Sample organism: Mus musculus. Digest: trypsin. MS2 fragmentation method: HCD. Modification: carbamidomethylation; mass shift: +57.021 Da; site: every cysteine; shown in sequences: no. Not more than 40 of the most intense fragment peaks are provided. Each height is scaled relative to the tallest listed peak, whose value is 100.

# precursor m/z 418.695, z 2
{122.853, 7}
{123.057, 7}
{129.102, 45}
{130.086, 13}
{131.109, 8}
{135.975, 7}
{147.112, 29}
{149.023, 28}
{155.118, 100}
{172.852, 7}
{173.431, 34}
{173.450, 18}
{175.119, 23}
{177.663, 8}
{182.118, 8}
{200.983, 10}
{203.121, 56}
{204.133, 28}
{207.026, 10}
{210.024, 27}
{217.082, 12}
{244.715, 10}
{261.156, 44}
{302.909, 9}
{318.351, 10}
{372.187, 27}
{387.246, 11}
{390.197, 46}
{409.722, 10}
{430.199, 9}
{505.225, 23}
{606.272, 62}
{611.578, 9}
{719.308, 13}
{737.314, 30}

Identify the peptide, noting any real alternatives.
- VMTDEGGK [0.99]

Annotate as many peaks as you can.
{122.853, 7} ?
{123.057, 7} ?
{129.102, 45} y(1)-H2O
{130.086, 13} y(1)-NH3
{131.109, 8} ?
{135.975, 7} ?
{147.112, 29} y(1)
{149.023, 28} ?
{155.118, 100} ?
{172.852, 7} ?
{173.431, 34} ?
{173.450, 18} ?
{175.119, 23} ?
{177.663, 8} ?
{182.118, 8} ?
{200.983, 10} ?
{203.121, 56} a(2)
{204.133, 28} y(2)
{207.026, 10} ?
{210.024, 27} ?
{217.082, 12} TD internal
{244.715, 10} ?
{261.156, 44} y(3)
{302.909, 9} ?
{318.351, 10} ?
{372.187, 27} y(4)-H2O
{387.246, 11} ?
{390.197, 46} y(4)
{409.722, 10} ?
{430.199, 9} ?
{505.225, 23} y(5)
{606.272, 62} y(6)
{611.578, 9} ?
{719.308, 13} y(7)-H2O
{737.314, 30} y(7)

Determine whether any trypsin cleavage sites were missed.
No, none.

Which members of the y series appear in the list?
y1, y2, y3, y4, y5, y6 and y7.

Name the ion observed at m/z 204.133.
Peak m/z 204.133 -> y(2): the last 2 residues (GK), charge 1+.

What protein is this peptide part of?
Polyadenylate-binding protein (Pabpc2, Q62029), residues 222 to 229; the same sequence is also encoded elsewhere (other genes: 1).